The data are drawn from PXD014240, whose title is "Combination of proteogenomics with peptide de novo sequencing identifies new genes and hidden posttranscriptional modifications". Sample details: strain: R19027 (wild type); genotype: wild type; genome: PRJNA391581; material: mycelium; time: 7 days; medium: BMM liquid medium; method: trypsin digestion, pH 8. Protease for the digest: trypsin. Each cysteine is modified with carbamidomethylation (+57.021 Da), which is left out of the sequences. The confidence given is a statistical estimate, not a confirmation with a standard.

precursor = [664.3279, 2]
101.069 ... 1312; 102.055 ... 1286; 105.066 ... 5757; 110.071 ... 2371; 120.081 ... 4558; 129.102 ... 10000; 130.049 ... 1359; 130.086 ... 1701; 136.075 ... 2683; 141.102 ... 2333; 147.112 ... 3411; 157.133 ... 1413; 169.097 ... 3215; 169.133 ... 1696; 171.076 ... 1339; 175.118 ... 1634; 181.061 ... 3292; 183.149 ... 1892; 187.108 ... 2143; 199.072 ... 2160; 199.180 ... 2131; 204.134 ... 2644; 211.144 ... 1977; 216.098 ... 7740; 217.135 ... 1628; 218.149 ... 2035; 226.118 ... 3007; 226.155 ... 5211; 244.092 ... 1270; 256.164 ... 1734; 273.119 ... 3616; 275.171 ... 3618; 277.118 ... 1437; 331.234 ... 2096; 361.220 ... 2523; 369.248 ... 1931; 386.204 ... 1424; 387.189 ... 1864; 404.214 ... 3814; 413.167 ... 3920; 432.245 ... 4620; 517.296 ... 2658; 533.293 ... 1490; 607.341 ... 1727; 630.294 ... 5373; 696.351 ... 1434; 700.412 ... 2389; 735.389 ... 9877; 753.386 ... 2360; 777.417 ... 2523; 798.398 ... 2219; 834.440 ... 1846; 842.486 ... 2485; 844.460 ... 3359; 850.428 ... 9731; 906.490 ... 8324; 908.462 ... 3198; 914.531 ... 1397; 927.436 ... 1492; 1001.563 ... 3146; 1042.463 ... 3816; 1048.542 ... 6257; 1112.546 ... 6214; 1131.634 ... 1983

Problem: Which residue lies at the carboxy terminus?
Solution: Lysine, written K.

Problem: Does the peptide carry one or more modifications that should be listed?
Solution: Yes, record oxidation on M6.

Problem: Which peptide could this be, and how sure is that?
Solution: SQGFMM(+15.99)LIEAGK
Confidence: fairly confident

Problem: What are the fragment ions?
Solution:
* 102.055 = imm. E
* 120.081 = imm. F
* 129.102 = y1-H2O+
* 130.086 = y1-NH3+
* 147.112 = y1+
* 187.108 = y2-NH3+
* 199.072 = b2-NH3+
* 204.134 = y2+
* 216.098 = b2+
* 273.119 = b3+
* 275.171 = y3+
* 386.204 = y4-H2O+
* 387.189 = y4-NH3+
* 404.214 = y4+
* 517.296 = y5+
* 777.417 = y7+
* 844.460 = y8-CH4SO+
* 908.462 = y8+
* 1048.542 = y10-CH4SO+
* 1112.546 = y10+

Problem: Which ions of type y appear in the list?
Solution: y1, y2, y3, y4, y5, y7, y8 and y10.

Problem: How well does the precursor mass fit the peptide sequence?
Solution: Compared with the calculated m/z (664.3229), the error amounts to +7.6 ppm.

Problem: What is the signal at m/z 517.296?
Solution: Ion y5+ is the peak at m/z 517.296: the last 5 residues (IEAGK), charge 1+.

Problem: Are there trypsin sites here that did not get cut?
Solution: It has none.